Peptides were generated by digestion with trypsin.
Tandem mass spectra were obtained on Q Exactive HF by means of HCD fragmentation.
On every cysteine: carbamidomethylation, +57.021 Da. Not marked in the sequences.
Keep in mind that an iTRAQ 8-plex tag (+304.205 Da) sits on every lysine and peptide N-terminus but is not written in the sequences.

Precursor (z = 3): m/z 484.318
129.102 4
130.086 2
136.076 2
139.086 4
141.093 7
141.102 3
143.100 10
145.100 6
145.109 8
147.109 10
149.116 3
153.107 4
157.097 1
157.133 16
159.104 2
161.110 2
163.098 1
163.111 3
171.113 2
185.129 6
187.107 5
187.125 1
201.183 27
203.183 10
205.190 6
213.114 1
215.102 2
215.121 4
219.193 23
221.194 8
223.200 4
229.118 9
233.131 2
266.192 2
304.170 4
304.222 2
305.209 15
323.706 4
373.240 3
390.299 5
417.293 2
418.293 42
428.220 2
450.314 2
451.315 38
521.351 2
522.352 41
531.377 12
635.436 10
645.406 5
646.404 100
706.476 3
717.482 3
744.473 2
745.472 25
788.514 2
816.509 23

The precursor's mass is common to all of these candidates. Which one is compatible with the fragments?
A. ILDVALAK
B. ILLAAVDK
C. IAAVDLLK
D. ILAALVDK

A, that is, ILDVALAK. Series b and y, matched ions: 9 for A, 3 for B, 2 for C and 3 for D.

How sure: 99%
Ion assignments:
* 157.133 = internal-AL-CO
* 171.113 = internal-VA
* 185.129 = internal-AL
* 187.107 = internal-DV-CO
* 215.102 = internal-DV
* 229.118 = internal-LD
* 305.209 = tag ion
* 390.299 = a1
* 418.293 = b1
* 451.315 = y1
* 522.352 = y2
* 531.377 = b2
* 635.436 = y3
* 646.404 = b3
* 706.476 = y4
* 717.482 = a4
* 745.472 = b4
* 788.514 = y5-NH3
* 816.509 = b5